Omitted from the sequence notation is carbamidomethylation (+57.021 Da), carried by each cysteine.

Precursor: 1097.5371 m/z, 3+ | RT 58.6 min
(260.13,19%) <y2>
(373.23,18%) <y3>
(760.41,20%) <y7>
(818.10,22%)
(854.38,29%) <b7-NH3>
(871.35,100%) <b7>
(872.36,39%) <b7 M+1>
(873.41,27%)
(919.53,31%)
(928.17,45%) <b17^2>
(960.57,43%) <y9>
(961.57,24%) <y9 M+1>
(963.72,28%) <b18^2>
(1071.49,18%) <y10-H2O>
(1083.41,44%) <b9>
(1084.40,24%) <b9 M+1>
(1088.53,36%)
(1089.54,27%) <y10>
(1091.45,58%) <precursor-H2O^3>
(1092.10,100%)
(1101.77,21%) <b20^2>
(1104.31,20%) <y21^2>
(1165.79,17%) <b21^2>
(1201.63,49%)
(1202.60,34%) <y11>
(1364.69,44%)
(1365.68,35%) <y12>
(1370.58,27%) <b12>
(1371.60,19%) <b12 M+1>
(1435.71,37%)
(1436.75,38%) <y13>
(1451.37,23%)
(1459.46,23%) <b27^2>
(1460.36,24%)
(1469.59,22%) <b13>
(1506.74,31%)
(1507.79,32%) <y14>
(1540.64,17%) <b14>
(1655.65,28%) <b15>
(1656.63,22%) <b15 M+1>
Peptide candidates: {"QREEQAEPDGTEVADKAAYLT(fo)SLNSADLLK": "leaning, 75%", "QREEQAEPDGTEVADKAAYLQSLNSADLLK isolated at M+1": "doubtful, 10%"}
More than one peptide fits the precursor and some of the fragments.

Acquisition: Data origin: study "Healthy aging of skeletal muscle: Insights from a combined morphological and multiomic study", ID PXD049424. The sample is from Homo sapiens. Proteolysis was carried out with trypsin. Acquisition details: instrument Orbitrap Fusion Lumos, fragmentation HCD. Fragment m/z values are accurate only to about 0.5.